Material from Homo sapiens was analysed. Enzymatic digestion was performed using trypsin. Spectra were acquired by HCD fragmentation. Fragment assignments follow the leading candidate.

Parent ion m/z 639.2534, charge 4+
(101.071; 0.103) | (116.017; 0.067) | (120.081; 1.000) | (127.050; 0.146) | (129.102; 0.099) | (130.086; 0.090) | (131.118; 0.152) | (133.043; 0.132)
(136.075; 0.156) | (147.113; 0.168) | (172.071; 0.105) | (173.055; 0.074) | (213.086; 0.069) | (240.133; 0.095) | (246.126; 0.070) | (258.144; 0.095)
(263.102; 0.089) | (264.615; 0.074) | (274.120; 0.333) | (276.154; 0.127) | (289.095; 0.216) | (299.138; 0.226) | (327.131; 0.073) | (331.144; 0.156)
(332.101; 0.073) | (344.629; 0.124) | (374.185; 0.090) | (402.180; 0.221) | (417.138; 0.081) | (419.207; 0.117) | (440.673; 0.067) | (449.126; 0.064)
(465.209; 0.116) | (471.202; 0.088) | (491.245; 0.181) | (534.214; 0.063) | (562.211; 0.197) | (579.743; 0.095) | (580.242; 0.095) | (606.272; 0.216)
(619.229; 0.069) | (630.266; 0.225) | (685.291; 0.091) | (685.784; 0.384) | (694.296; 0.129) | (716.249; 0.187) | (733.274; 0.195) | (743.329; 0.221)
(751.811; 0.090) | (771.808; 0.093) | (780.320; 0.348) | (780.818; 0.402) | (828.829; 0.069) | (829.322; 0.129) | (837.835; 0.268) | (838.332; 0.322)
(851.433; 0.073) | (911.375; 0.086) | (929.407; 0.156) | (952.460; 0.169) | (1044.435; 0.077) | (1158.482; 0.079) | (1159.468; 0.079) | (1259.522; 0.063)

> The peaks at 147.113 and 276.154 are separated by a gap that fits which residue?
The spacing of 129.041 matches glutamate (E), whose residue mass is 129.043.

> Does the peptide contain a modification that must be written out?
Yes. Reportable: carbamidomethylation on C2 and carbamidomethylation on C5.

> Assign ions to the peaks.
147.113 is y1 | 276.154 is y2 | 491.245 is y4 | 246.126 is y4(2+) | 606.272 is y5 | 743.329 is y6 | 929.407 is y7 | 465.209 is y7(2+) | 1044.435 is y8 | 1158.482 is y9 | 579.743 is y9(2+) | 1259.522 is y10 | 630.266 is y10(2+) | 694.296 is y11(2+) | 751.811 is y12(2+) | 780.320 is y13(2+) | 837.835 is y14(2+) | 911.375 is y15(2+) | 274.120 is b2 | 331.144 is b3 | 402.180 is b4 | 562.211 is b5 | 619.229 is b6 | 733.274 is b7 | 129.102 is y1-H2O | 130.086 is y1-NH3 | 258.144 is y2-H2O | 685.291 is y11-H2O(2+) | 685.784 is y11-NH3(2+) | 771.808 is y13-NH3(2+) | 828.829 is y14-H2O(2+) | 829.322 is y14-NH3(2+) | 716.249 is b7-NH3 | 374.185 is a4 | 534.214 is a5 | 172.071 is int(GN) | 173.055 is int(DG) | 263.102 is int(FD) | 289.095 is int(C(cam)GA) | 332.101 is int(C(cam)GN) | 449.126 is int(C(cam)GAC(cam)) | 101.071 is imm(Q) | 120.081 is imm(F) | 133.043 is imm(C(cam)) | 580.242 is y9(2+) M+1 | 780.818 is y13(2+) M+1 | 838.332 is y14(2+) M+1

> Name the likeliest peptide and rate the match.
{"LC(cam)GAC(cam)GNFDGDQTNDWHDSQEK": "99%"}

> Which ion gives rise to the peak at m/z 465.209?
The ion at m/z 465.209 is y7(2+), corresponding to the last 7 residues (WHDSQEK), charge 2+.